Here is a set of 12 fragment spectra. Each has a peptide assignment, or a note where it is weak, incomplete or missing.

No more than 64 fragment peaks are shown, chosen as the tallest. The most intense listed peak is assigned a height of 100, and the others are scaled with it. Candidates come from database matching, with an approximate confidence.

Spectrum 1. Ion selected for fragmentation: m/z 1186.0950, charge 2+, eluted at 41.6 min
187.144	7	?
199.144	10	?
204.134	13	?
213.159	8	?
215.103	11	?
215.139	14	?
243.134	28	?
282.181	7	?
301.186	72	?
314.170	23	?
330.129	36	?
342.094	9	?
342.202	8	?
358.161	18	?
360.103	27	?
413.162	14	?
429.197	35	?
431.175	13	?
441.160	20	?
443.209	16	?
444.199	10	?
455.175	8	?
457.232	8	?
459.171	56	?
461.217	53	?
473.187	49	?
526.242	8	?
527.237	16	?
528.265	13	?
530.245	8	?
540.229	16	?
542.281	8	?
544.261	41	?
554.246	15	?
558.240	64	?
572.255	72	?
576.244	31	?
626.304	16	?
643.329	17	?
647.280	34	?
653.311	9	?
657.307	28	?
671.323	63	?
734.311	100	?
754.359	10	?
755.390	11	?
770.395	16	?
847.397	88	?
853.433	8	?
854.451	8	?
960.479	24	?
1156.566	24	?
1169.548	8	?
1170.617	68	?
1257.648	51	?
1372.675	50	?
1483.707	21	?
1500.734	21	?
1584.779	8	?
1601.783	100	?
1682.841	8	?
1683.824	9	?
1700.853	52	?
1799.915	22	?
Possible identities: no peptide assigned

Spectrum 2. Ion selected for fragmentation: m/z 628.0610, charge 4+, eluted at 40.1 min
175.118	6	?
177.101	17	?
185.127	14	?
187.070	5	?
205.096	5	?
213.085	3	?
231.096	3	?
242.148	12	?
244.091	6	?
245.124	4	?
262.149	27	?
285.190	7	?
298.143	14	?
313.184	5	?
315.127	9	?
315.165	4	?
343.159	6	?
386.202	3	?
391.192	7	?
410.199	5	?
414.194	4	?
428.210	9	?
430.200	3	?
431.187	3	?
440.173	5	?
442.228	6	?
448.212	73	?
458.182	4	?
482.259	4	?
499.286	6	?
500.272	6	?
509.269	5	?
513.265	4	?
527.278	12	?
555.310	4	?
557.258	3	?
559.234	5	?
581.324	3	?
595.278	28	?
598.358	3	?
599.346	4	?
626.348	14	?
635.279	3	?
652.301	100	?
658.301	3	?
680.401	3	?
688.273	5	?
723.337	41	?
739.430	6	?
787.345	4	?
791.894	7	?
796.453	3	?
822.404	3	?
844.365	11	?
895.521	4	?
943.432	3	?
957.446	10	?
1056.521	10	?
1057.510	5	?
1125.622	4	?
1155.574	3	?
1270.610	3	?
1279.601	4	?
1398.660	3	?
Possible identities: no peptide assigned

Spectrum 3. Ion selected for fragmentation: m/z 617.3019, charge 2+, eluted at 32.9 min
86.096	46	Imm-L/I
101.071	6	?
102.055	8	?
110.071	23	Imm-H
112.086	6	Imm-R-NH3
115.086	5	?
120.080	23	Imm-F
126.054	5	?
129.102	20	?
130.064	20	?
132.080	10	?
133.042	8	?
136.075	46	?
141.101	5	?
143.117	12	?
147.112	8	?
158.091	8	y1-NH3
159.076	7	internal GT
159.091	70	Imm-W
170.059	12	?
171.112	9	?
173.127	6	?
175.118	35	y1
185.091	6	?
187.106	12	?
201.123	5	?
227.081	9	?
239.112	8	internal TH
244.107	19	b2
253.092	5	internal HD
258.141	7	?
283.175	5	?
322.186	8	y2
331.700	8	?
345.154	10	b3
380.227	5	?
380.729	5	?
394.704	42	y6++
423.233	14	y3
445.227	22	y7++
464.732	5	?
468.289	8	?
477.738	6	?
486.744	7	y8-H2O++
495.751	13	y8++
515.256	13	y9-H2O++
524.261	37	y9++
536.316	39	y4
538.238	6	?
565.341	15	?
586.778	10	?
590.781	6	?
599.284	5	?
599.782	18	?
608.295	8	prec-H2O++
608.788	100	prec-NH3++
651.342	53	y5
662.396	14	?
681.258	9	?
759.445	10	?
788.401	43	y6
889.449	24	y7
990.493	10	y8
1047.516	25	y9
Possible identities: {"WGTTHDLTFR": 0.99}

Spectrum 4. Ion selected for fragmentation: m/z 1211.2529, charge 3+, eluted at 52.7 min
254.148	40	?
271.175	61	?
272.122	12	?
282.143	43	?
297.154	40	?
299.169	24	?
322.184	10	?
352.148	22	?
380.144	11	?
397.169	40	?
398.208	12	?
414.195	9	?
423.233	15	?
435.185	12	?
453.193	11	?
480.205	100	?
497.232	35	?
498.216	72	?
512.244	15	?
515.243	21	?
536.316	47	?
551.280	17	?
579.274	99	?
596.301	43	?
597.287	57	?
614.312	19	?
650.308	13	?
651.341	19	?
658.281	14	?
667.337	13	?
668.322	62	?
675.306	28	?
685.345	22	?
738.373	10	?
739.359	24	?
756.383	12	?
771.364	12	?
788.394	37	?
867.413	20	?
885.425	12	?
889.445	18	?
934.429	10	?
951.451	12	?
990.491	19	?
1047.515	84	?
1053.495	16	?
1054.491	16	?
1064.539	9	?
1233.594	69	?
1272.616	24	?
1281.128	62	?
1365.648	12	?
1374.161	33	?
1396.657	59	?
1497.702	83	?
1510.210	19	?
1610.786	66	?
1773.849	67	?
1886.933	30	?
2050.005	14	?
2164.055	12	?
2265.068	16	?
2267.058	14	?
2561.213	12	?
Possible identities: unidentified

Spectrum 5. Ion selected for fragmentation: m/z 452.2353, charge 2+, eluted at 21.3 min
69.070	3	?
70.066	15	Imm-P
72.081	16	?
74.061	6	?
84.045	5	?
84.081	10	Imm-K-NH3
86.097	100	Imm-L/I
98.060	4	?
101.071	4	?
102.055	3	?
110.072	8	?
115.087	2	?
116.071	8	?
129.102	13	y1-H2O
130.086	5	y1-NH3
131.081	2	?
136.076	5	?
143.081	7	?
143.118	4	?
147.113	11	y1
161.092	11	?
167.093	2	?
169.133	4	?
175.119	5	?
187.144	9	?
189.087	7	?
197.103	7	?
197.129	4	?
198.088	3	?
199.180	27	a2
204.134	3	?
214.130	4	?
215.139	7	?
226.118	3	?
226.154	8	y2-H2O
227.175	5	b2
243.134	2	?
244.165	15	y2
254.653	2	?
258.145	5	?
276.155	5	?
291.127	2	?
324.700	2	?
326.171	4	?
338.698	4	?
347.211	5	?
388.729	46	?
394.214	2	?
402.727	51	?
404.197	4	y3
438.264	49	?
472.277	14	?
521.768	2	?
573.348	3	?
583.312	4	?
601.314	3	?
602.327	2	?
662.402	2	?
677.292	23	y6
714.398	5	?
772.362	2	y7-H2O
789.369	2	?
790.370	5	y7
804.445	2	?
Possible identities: {"ILSADC(cam)PK": 0.80, "other": 0.20}

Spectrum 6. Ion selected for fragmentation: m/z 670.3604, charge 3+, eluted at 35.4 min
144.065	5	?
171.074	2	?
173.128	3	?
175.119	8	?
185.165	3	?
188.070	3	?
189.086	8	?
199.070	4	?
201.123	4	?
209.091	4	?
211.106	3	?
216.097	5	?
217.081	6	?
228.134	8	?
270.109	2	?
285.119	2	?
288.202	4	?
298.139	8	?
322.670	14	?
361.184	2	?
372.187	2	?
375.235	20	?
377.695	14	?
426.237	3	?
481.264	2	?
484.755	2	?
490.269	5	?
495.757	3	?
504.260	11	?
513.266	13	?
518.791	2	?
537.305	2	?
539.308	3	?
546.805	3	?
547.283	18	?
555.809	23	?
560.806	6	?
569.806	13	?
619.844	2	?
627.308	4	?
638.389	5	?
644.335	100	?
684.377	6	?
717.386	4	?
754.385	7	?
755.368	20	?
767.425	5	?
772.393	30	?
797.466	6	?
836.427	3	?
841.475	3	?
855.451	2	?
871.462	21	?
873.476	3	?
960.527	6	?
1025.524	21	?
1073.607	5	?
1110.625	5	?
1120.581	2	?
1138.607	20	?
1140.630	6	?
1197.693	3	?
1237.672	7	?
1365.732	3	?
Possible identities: unknown

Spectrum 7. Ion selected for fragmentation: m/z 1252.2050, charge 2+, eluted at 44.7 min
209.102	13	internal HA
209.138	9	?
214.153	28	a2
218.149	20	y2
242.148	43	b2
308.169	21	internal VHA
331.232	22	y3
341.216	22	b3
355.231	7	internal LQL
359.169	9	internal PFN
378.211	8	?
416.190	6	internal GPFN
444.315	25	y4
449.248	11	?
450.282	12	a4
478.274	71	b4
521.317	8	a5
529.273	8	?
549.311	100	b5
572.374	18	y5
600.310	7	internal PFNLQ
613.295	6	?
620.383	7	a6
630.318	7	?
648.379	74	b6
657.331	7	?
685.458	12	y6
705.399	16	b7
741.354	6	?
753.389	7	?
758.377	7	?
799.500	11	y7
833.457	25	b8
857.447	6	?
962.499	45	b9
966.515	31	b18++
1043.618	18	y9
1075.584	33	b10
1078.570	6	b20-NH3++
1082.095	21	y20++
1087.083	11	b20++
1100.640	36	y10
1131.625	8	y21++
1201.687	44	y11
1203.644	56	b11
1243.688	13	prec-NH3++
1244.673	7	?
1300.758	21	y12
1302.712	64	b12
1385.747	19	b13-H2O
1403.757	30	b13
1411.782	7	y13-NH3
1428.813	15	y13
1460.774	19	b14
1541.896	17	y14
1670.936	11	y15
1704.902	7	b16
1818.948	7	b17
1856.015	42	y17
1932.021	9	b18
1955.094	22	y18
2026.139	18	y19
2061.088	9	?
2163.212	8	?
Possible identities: {"(cam)-AIVHAVGQELQVTGPFNLQLIAK": 0.70, "other": 0.30}

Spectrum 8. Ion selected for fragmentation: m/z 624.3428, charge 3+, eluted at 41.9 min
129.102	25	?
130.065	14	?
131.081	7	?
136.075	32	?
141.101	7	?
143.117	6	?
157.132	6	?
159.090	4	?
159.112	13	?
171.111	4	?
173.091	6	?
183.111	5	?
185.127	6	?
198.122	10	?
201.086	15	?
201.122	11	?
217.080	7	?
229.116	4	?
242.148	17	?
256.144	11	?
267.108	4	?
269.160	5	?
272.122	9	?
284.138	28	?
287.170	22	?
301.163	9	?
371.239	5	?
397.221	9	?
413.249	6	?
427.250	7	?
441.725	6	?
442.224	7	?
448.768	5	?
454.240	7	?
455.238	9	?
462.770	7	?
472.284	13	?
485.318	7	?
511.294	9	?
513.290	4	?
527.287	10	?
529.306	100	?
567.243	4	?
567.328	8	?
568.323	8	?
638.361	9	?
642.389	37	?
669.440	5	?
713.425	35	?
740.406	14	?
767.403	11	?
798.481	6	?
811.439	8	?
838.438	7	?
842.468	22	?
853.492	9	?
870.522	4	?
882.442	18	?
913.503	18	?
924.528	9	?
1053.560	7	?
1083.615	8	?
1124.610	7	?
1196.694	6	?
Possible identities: not identified

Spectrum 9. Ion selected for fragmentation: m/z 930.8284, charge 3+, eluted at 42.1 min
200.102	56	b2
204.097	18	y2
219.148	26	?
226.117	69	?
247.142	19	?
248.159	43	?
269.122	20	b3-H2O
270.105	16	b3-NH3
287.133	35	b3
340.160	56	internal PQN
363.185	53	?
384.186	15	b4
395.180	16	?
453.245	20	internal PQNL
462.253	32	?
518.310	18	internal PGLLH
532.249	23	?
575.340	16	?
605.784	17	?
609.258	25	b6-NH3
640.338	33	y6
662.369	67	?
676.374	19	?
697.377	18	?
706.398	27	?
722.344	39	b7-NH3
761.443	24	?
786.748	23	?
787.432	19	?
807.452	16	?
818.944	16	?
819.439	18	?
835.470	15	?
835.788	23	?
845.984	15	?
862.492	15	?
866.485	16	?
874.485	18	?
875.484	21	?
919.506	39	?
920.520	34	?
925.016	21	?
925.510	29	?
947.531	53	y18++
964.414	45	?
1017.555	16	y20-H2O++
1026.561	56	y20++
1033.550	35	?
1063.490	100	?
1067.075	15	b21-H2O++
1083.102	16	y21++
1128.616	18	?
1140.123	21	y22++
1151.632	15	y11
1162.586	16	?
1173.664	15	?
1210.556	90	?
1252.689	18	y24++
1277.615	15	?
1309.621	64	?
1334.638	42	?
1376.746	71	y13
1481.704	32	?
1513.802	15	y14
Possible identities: {"QASPQNLGTPGLLHPQTSPLLHSLVGQ": 0.90}

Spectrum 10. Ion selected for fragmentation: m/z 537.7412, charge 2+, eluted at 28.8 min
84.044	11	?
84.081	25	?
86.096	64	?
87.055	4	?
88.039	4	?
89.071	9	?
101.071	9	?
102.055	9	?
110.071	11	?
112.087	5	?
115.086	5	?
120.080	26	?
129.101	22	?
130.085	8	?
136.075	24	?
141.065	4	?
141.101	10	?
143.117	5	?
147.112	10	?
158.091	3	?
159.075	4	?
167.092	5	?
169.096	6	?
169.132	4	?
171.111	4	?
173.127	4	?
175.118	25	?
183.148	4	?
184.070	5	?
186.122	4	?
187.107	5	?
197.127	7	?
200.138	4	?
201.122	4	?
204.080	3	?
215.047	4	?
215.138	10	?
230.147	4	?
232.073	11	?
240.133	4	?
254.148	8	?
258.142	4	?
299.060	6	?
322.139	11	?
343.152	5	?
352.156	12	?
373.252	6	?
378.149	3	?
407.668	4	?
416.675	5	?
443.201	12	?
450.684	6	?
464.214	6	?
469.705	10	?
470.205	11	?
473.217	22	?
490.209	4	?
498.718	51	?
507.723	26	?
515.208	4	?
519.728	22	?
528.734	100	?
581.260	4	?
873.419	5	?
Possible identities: not identified

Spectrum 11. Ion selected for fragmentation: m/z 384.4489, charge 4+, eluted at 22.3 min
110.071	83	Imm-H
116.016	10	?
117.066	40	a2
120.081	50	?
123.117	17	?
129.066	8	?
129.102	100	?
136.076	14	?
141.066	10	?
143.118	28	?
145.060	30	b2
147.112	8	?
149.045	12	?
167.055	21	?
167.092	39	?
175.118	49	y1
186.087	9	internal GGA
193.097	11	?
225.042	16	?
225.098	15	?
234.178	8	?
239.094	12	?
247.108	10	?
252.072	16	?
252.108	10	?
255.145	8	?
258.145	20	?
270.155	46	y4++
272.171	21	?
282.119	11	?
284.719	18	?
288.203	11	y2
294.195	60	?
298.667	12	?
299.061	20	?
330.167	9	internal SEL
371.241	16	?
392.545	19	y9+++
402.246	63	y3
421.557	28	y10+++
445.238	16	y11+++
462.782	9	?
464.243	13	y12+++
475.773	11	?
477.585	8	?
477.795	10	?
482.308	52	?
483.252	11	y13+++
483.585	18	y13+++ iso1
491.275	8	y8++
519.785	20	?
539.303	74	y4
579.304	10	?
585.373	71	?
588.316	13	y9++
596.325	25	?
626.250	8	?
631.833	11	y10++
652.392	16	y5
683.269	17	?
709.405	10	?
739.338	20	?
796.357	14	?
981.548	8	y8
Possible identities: {"SGGASH(cam)SELIHNLR": 0.60, "SGGASHSE(cam)LIHNLR": 0.05, "other": 0.35}

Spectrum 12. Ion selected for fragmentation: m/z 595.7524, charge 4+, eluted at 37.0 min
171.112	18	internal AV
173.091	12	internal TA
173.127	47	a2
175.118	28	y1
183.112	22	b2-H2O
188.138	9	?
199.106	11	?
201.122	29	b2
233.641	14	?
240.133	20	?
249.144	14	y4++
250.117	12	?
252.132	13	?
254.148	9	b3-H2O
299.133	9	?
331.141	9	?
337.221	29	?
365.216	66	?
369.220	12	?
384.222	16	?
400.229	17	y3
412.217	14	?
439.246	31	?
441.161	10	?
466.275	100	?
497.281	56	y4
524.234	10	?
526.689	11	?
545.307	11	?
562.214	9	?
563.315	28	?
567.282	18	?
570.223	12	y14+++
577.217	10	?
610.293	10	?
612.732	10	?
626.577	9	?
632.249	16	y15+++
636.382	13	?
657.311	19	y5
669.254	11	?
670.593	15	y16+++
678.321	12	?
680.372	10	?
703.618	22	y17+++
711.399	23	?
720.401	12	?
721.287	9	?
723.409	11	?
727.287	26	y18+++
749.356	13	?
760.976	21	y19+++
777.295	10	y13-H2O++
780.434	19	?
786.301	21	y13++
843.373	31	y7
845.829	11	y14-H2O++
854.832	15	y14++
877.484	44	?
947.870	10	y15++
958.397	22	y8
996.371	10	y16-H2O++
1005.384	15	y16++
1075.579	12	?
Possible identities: {"VTAVDWHFEEAVDGEC(cam)PPQR plus a calcium ion in place of two protons (+37.947 Da), site not determined": 0.90}

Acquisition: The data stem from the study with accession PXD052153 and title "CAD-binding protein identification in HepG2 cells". Sample organism: Homo sapiens. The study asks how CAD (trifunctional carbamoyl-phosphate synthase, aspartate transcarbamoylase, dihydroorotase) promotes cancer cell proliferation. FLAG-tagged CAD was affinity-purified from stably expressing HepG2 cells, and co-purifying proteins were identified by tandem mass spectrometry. Anti-FLAG M2 agarose pull-down of FLAG-CAD from HepG2 cells, washed in ammonium bicarbonate, on-bead DTT/IAA reduction-alkylation and trypsin digestion, C18 cleanup; LC-MS/MS on Q Exactive. The sample: strain: HepG2; material: cell lysate; genotype: stable expression of FLAG-tagged CAD; treatment: pull-down with bait FLAG-CAD; extract: anti-FLAG M2 affinity purification, on-bead tryptic digest. Peptides were produced with trypsin as the protease. Instrument: Q Exactive, HCD.